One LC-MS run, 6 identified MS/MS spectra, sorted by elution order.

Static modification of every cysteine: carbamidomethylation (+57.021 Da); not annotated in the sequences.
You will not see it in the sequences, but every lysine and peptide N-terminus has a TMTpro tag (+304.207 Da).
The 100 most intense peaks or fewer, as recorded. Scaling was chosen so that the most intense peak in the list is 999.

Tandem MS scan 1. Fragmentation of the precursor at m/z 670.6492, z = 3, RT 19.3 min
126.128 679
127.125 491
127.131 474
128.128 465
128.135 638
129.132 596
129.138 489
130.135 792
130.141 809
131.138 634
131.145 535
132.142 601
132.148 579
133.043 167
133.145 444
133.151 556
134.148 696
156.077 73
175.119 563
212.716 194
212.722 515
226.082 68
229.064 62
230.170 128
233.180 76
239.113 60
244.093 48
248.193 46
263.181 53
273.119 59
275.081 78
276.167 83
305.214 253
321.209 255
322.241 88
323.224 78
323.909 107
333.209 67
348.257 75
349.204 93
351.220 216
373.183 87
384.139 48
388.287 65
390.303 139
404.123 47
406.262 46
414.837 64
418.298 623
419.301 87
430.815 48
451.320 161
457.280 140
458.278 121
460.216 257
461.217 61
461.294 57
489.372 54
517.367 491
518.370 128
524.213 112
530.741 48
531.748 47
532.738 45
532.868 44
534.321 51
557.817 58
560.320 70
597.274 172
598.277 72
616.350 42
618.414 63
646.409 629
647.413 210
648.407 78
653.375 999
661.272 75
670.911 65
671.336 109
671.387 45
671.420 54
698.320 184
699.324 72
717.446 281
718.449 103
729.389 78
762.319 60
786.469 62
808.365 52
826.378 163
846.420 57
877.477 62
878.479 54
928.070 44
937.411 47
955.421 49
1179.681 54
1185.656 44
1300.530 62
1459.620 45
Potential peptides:
  LVEACNEQTHSM[+15.9949]DR - very strong
What each peak is:
126.13  reporter
127.13  reporter
127.13  reporter
128.13  reporter
128.14  reporter
129.13  reporter
129.14  reporter
130.14  reporter
130.14  reporter
131.14  reporter
131.15  reporter
132.14  reporter
132.15  reporter
133.04  imm. C(cam)
133.15  reporter
133.15  reporter
134.15  reporter
175.12  y1
273.12  y2-NH3
305.21  tag ion
373.18  y3-CH4SO
390.30  a1
404.12  int. CNE
418.30  b1
419.30  b1 isotope
460.22  y4-CH4SO
461.22  y4-CH4SO isotope
489.37  a2
517.37  b2
518.37  b2 isotope
524.21  y4
597.27  y5-CH4SO
598.28  y5-CH4SO isotope
618.41  a3
646.41  b3
647.41  b3 isotope
661.27  y5
698.32  y6-CH4SO
699.32  y6-CH4SO isotope
717.45  b4
718.45  b4 isotope
762.32  y6
826.38  y7-CH4SO
877.48  b5
878.48  b5 isotope
955.42  y8-CH4SO
1300.53  y11-CH4SO

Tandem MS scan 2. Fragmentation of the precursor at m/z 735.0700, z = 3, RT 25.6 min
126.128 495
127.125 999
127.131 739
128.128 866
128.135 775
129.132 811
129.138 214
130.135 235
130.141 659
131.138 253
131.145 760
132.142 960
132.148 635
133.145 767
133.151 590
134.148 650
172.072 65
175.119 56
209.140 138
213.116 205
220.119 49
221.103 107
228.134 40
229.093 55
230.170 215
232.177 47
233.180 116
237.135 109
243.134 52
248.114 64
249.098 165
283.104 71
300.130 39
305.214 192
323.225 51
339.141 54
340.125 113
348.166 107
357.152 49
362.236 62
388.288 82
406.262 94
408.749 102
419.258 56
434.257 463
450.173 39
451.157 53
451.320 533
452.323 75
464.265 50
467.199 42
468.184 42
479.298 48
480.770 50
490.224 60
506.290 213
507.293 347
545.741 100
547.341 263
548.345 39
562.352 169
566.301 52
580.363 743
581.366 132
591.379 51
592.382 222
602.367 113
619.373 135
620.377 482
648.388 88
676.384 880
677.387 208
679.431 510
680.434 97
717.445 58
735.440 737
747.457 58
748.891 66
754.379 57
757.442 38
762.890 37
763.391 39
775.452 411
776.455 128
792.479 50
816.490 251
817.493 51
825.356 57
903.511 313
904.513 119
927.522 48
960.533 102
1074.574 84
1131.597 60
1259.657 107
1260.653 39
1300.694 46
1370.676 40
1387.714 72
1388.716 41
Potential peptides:
  ELEVQGNGQQHVEK - very strong
What each peak is:
126.13  reporter
127.13  reporter
127.13  reporter
128.13  reporter
128.14  reporter
129.13  reporter
129.14  reporter
130.14  reporter
130.14  reporter
131.14  reporter
131.15  reporter
132.14  reporter
132.15  reporter
133.15  reporter
133.15  reporter
134.15  reporter
172.07  int. GN
209.14  int. HV-CO
228.13  int. VQ
229.09  int. GNG
237.14  int. HV
243.13  int. LE
300.13  int. QGN
305.21  tag ion
357.15  int. QGNG
406.26  a1
408.75  y4++
434.26  b1
451.32  y1
452.32  y1 isotope
464.27  y5-NH3++
547.34  b2
548.35  b2 isotope
562.35  y2-H2O
580.36  y2
581.37  y2 isotope
648.39  a3
676.38  b3
677.39  b3 isotope
679.43  y3
680.43  y3 isotope
747.46  a4
754.38  b11-NH3++
757.44  b4-H2O
762.89  b11++
763.39  b11++ isotope
775.45  b4
776.46  b4 isotope
816.49  y4
817.49  y4 isotope
903.51  b5
904.51  b5 isotope
927.52  y5-NH3
960.53  b6
1074.57  b7
1131.60  b8
1259.66  b9
1260.65  b9 isotope
1300.69  y9
1370.68  b10-NH3
1387.71  b10
1388.72  b10 isotope

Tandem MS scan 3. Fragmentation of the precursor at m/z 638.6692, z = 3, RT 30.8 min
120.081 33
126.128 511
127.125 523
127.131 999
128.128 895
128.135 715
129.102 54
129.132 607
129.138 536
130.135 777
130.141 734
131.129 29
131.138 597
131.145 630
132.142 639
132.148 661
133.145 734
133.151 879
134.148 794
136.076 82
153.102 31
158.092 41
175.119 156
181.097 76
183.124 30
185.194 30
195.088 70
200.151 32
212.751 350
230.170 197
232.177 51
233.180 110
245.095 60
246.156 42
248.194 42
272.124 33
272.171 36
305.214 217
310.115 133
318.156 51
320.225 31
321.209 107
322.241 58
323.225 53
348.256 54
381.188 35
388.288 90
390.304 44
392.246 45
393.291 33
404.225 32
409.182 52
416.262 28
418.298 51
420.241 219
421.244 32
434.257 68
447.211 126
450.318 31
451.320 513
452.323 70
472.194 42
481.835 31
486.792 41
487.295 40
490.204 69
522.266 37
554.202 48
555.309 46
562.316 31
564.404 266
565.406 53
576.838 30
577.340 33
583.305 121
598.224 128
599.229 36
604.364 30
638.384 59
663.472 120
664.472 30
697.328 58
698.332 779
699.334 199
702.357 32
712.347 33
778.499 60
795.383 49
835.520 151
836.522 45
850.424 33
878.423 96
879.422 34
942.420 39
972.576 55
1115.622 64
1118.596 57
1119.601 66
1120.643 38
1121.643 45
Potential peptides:
  DYDPM[+15.9949]HGDVIK - very strong
What each peak is:
126.13  reporter
127.13  reporter
127.13  reporter
128.13  reporter
128.14  reporter
129.13  reporter
129.14  reporter
130.14  reporter
130.14  reporter
131.14  reporter
131.15  reporter
132.14  reporter
132.15  reporter
133.15  reporter
133.15  reporter
134.15  reporter
136.08  imm. Y
272.12  int. GDV
305.21  tag ion
310.12  int. HGD
392.25  a1
409.18  int. HGDV
420.24  b1
421.24  b1 isotope
451.32  y1
452.32  y1 isotope
486.79  y6++
487.30  y6++ isotope
554.20  int. PM[+15.9949]HGD
555.31  a2
564.40  y2
565.41  y2 isotope
583.31  b2
663.47  y3
664.47  y3 isotope
698.33  b3
699.33  b3 isotope
778.50  y4
795.38  b4
835.52  y5
836.52  y5 isotope
878.42  b5-CH4SO
879.42  b5-CH4SO isotope
942.42  b5
972.58  y6

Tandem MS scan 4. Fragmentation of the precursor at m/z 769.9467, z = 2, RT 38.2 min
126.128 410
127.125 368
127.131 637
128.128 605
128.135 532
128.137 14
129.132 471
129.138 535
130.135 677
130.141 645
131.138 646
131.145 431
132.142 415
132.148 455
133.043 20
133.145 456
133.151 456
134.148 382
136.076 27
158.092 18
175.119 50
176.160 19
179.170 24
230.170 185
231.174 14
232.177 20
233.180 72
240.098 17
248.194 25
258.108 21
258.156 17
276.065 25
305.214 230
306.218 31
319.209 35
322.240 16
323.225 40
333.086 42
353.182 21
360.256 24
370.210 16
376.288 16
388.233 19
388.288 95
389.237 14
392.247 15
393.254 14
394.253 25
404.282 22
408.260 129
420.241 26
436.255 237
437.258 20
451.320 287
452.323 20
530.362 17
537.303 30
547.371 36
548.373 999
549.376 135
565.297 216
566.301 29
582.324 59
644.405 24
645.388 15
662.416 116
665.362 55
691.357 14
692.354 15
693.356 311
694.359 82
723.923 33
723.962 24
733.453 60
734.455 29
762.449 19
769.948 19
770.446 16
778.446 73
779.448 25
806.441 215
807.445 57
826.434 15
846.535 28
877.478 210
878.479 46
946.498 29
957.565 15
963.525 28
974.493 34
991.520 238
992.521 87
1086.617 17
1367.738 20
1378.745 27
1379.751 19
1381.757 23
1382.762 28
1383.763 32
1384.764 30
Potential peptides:
  MEQLANPK - very strong
What each peak is:
126.13  reporter
127.13  reporter
127.13  reporter
128.13  reporter
128.14  reporter
128.14  reporter
129.13  reporter
129.14  reporter
130.14  reporter
130.14  reporter
131.14  reporter
131.15  reporter
132.14  reporter
132.15  reporter
133.15  reporter
133.15  reporter
134.15  reporter
240.10  int. EQ-H2O
258.11  int. EQ
305.21  tag ion
306.22  tag ion isotope
408.26  a1
436.26  b1
437.26  b1 isotope
451.32  y1
452.32  y1 isotope
530.36  y2-H2O
537.30  a2
548.37  y2
549.38  y2 isotope
565.30  b2
566.30  b2 isotope
644.41  y3-H2O
645.39  y3-NH3
662.42  y3
665.36  a3
693.36  b3
694.36  b3 isotope
733.45  y4
734.46  y4 isotope
769.95  prec++
770.45  prec++ isotope
778.45  a4
779.45  a4 isotope
806.44  b4
807.45  b4 isotope
846.54  y5
877.48  b5
878.48  b5 isotope
957.57  y6-NH3
963.53  a6
974.49  b6-NH3
991.52  b6
992.52  b6 isotope
1086.62  y7-NH3

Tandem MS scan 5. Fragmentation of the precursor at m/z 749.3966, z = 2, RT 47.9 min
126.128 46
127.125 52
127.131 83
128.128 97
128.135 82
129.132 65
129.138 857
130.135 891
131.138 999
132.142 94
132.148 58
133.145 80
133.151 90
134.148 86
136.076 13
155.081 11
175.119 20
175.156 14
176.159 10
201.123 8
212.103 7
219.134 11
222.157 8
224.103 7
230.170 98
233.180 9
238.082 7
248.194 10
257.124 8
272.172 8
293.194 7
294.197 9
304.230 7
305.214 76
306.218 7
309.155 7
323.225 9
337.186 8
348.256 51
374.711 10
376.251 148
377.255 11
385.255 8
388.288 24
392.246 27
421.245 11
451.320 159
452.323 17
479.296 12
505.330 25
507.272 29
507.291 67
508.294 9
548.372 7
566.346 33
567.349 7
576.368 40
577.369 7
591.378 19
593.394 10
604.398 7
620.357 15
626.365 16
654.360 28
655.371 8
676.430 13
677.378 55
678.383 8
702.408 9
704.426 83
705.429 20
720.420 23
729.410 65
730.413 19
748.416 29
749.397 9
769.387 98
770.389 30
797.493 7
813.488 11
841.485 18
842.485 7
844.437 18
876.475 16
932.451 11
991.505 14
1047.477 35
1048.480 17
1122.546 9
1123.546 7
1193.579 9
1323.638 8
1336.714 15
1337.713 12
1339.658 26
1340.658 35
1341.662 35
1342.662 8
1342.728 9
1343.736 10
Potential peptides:
  AMFDYDK - very strong
What each peak is:
126.13  reporter
127.13  reporter
127.13  reporter
128.13  reporter
128.14  reporter
129.13  reporter
129.14  reporter
130.14  reporter
131.14  reporter
132.14  reporter
132.15  reporter
133.15  reporter
133.15  reporter
134.15  reporter
136.08  imm. Y
305.21  tag ion
306.22  tag ion isotope
348.26  a1
376.25  b1
377.26  b1 isotope
451.32  y1
452.32  y1 isotope
479.30  a2
507.29  b2
508.29  b2 isotope
566.35  y2
567.35  y2 isotope
626.37  a3
654.36  b3
729.41  y3
730.41  y3 isotope
749.40  prec++
769.39  b4
770.39  b4 isotope
844.44  y4
932.45  b5
991.51  y5
1047.48  b6
1048.48  b6 isotope
1122.55  y6
1123.55  y6 isotope

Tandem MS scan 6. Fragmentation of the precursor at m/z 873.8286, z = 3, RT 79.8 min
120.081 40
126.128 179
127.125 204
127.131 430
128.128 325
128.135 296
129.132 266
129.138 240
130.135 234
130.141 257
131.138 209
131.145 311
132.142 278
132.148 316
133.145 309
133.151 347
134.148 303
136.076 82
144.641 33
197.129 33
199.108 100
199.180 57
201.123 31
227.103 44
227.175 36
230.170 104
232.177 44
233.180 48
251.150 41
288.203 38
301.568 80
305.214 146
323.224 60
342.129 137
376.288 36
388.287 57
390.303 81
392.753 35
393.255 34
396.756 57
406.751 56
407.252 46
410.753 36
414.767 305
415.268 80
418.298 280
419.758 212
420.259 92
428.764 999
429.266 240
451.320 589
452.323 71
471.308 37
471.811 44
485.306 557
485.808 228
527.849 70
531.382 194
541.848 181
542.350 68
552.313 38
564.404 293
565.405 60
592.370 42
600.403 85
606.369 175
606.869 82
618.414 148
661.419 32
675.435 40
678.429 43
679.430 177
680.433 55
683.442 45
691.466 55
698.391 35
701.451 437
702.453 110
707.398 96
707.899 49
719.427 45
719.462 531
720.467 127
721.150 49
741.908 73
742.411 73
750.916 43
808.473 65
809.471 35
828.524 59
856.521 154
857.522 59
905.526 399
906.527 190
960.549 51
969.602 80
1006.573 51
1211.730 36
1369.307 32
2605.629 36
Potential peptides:
  ILSTHLLESDSLTPEDLK - very strong
What each peak is:
126.13  reporter
127.13  reporter
127.13  reporter
128.13  reporter
128.14  reporter
129.13  reporter
129.14  reporter
130.14  reporter
130.14  reporter
131.14  reporter
131.15  reporter
132.14  reporter
132.15  reporter
133.15  reporter
133.15  reporter
134.15  reporter
199.11  int. TP
199.18  int. LL-CO
201.12  int. LS
227.10  int. PE
227.18  int. LL
251.15  int. HL
305.21  tag ion
342.13  int. PED
390.30  a1
418.30  b1
419.76  b5-H2O++
420.26  b5-H2O++ isotope
428.76  b5++
429.27  b5++ isotope
451.32  y1
452.32  y1 isotope
485.31  b6++
485.81  b6++ isotope
531.38  b2
541.85  b7++
542.35  b7++ isotope
564.40  y2
565.41  y2 isotope
600.40  b3-H2O
606.37  b8++
606.87  b8++ isotope
618.41  b3
661.42  y3-H2O
679.43  y3
680.43  y3 isotope
691.47  a4
698.39  b10-H2O++
701.45  b4-H2O
702.45  b4-H2O isotope
707.40  b10++
707.90  b10++ isotope
719.46  b4
720.47  b4 isotope
741.91  b11-H2O++
742.41  b11-H2O++ isotope
750.92  b11++
808.47  y4
809.47  y4 isotope
828.52  a5
856.52  b5
857.52  b5 isotope
905.53  y5
906.53  y5 isotope
969.60  b6
1006.57  y6
1211.73  b8

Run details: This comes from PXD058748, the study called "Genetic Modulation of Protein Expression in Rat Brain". The sample was obtained from Rattus norvegicus. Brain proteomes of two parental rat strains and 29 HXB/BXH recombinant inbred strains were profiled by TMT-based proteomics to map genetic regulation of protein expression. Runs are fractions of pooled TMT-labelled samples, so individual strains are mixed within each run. The sample: material: whole brain. Enzyme: trypsin. Mass spectrometer Orbitrap Fusion, fragmentation HCD.